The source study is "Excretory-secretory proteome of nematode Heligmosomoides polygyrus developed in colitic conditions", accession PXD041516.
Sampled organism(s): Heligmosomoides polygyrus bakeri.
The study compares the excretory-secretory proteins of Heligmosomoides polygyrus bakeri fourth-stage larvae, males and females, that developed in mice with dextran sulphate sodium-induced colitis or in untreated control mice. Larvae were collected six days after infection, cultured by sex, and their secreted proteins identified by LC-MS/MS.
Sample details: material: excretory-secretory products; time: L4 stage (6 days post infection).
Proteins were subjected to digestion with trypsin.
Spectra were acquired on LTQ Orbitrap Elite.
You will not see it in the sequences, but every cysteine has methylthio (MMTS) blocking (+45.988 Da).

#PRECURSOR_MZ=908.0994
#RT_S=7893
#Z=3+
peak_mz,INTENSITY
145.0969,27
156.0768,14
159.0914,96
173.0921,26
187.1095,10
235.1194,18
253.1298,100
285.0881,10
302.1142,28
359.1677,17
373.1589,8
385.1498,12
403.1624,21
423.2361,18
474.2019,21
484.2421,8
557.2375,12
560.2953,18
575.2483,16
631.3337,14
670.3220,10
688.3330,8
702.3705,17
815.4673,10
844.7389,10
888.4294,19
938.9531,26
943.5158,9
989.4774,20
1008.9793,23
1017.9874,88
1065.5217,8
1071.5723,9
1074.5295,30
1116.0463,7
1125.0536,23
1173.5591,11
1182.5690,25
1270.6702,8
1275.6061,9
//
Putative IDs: {"TAWDTLGTTFNDEAQQQLAAHGLPH": "near certain"}
Modifications: none
Elemental formula: C119H176N34O40
Monoisotopic mass: 2721.2783 Da
Intensity explained: 92%
Bonds covered: 17 of 24
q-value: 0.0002
Precursor neutral mass: 2721.276 Da
Order taken from the database: T1-A2, F10-E13, A14-Q15, Q17-L18, G22-L23
Fragment assignments:
145.10 a2
156.08 y1
159.09 W immonium
173.09 b2
235.12 y2-H2O
253.13 y2
302.11 int. WD
385.15 int. WDT-H2O
403.16 int. WDT
423.24 y4
474.20 b4
557.24 b5-H2O
560.30 y5
575.25 b5
631.33 y6
670.32 b6-H2O
688.33 b6
702.37 y7
888.43 y16++
938.95 y17++
943.52 y9
989.48 y18++
1008.98 y19-H2O++
1017.99 y19++
1065.52 y20-H2O++
1071.57 y10
1074.53 y20++
1116.05 y21-H2O++
1125.05 y21++
1173.56 y22-H2O++
1182.57 y22++
1270.67 y12
1275.61 y23++